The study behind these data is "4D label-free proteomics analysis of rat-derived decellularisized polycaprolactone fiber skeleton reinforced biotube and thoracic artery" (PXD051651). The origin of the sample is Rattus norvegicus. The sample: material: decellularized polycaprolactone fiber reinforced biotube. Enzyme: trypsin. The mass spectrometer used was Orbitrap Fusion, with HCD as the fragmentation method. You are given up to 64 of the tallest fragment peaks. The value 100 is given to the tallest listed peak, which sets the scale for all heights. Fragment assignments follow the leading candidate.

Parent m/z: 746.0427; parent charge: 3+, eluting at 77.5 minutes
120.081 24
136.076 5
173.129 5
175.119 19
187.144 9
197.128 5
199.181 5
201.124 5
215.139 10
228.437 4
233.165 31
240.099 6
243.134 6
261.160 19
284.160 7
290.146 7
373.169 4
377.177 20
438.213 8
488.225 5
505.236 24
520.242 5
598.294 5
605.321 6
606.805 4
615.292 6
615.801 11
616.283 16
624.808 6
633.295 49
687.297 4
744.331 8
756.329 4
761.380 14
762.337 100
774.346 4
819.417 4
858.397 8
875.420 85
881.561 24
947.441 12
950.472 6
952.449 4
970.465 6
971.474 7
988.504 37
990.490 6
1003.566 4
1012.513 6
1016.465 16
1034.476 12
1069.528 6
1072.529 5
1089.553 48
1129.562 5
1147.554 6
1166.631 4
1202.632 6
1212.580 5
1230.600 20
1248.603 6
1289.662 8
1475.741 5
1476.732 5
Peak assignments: {"F immonium": 120.081, "internal SI-CO": 173.129, "y1": 175.119, "internal IT-CO": 187.144, "internal IT-H2O": 197.128, "internal SI": 201.124, "internal IT": 215.139, "a2": 233.165, "internal LE": 243.134, "b2": 261.160, "y2": 290.146, "internal SDGL": 373.169, "y3": 377.177, "y7²⁺": 438.213, "y4": 505.236, "b5": 520.242, "y5": 633.295, "y6-H2O": 744.331, "b7": 761.380, "y6": 762.337, "y7-NH3": 858.397, "y7": 875.420, "b9": 947.441, "y8-NH3": 971.474, "y8": 988.504, "b10-H2O": 1016.465, "b10": 1034.476, "y9-NH3": 1072.529, "y9": 1089.553, "b11": 1147.554, "y10": 1202.632, "b12-H2O": 1230.600, "b12": 1248.603, "y11": 1289.662, "y13": 1475.741, "y13 isotope": 1476.732}
Sequence: IFSDGLQGESITLLEQQSDR [0.99]
Formula: C95H154N26O36; Theoretical neutral mass: 2235.1019 Da; Cleavages seen: 14 of 19; Protein match: Collagen alpha-5(VI) chain (Col6a5, A0A0G2JTX7); Residues: 1333-1352